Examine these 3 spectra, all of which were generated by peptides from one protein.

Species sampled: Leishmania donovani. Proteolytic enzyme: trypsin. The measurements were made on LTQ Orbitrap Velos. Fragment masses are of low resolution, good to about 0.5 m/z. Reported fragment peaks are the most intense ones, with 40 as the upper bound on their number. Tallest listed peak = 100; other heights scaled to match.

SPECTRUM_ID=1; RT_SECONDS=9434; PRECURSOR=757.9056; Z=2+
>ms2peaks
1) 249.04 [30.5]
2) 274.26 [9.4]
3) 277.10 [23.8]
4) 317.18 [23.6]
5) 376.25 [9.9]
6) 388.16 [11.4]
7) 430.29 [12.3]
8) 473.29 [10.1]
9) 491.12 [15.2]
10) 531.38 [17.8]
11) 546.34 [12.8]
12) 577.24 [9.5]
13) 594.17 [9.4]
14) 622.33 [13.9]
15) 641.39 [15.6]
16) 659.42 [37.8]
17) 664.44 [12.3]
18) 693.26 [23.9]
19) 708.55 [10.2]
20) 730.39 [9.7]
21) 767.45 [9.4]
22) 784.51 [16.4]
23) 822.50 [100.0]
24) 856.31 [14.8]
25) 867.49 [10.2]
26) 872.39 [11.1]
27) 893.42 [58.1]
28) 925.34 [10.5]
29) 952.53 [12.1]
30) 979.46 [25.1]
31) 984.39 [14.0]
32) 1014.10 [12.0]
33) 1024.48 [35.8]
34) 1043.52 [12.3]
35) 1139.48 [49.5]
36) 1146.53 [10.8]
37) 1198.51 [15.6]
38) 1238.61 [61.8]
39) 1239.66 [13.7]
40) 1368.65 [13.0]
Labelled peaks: a(2) at 249.04; b(2) at 277.10; y(3) at 317.18; b(3) at 376.25; y(4) at 430.29; b(4)-H2O at 473.29; b(4) at 491.12; y(5) at 531.38; a(5) at 594.17; b(5) at 622.33; y(6)-H2O at 641.39; y(6) at 659.42; b(6) at 693.26; y(7) at 822.50; b(7) at 856.31; y(8) at 893.42; b(8) at 984.39; y(9) at 1024.48; y(10) at 1139.48; b(10) at 1198.51; y(11) at 1238.61; y(11)+i at 1239.66; b(12) at 1368.65
Best match: LYVDMAYQTLGLK, very strong

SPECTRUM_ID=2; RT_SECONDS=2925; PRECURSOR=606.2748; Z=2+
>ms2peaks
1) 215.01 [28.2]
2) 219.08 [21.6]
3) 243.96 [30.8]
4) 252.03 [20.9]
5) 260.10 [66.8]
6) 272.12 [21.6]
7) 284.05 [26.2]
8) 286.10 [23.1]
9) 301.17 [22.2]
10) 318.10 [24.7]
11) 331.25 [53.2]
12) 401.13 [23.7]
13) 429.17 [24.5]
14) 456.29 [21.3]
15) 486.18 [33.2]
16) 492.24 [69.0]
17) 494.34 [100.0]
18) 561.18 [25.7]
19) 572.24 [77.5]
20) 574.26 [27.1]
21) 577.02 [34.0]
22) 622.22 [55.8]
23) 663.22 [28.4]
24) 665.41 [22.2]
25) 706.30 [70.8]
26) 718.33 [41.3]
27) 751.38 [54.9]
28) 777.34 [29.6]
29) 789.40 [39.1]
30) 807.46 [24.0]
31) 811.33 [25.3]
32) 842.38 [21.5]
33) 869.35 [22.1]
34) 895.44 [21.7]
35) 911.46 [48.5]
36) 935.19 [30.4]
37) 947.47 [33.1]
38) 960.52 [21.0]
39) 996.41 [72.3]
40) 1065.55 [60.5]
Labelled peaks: y(2) at 260.10; b(3)-NH3 at 284.05; b(3) at 301.17; y(3) at 331.25; y(7)^2 at 456.29; y(4) at 494.34; b(5)-H2O at 572.24; y(5) at 622.22; b(6) at 718.33; y(6) at 751.38; y(7) at 911.46; b(9) at 1065.55
Best match: GDQC(cam)EQYALK, very strong

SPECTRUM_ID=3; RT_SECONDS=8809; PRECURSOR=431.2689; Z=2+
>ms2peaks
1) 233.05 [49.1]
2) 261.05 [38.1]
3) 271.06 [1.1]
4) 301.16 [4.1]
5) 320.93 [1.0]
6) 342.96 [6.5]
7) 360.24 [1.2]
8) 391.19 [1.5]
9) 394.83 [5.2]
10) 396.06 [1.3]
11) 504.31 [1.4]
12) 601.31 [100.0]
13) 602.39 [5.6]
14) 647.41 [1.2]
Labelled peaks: a(2) at 233.05; b(2) at 261.05; y(5)^2 at 301.16; y(3) at 391.19; y(5) at 601.31; y(5)+i at 602.39
Best match: LFPLFPK, very strong

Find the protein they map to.
Glycosyl transferases group 1 family protein (CGC20_36695, A0A0R6YAV9).

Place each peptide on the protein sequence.
LFPLFPK (211-217), LYVDMAYQTLGLK (327-339), GDQCEQYALK (434-443).

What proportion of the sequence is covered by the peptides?
Sequence coverage: 30/464 residues, 6%.